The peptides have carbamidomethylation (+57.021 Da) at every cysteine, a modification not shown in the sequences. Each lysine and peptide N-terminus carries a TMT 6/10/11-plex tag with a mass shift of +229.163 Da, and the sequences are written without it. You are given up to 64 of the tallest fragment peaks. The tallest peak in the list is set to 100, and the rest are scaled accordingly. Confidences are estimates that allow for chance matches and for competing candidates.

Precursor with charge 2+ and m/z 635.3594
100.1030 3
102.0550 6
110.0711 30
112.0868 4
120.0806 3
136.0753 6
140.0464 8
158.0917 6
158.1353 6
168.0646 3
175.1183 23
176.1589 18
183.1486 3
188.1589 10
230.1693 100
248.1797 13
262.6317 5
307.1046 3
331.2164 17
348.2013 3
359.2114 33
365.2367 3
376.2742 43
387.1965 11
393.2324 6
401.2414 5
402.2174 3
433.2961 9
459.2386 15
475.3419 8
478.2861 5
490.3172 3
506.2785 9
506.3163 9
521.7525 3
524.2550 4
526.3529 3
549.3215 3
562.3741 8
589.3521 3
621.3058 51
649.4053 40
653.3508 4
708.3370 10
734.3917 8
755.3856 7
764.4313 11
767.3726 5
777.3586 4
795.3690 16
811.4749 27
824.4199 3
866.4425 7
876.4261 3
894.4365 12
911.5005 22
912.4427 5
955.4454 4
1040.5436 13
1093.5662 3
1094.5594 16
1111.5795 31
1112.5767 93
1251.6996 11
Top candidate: EFDSSVK [99%]
PTMs: only the fixed ones | Theoretical neutral mass: 1268.7018 Da | Precursor error: +1.9 ppm | Explained intensity: 48% | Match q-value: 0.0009 | Protein: Microtubule-actin cross-linking factor 1 (NEMVEDRAFT_v1g189121, A7SF35) | Taxon: Nematostella vectensis | Neutral mass: 1268.704 Da | Residues whose order the peaks leave open: none
What each peak is:
- cleaved tag, 230.1693
- b3, 621.3058
- y1, 376.2742
- y4, 649.4053
- b1, 359.2114
- y6, 911.5005
- a1, 331.2164
- b5, 795.3690
- b6, 894.4365
- y5, 764.4313
- b4, 708.3370
- b2, 506.2785
- y2, 475.3419
- y3, 562.3741
- a6, 866.4425
- imm. E, 102.0550
- a2, 478.2861
- a5, 767.3726
- b5-H2O, 777.3586
- imm. F, 120.0806
- b6-H2O, 876.4261

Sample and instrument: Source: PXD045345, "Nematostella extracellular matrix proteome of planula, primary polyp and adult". Species: Nematostella vectensis. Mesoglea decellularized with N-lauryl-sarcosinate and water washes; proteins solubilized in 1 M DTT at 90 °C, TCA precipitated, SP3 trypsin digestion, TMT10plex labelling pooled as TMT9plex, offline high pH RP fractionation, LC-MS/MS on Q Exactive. Sample details: material: decellularized mesoglea (extracellular matrix). Protease: trypsin. Instrument | Q Exactive.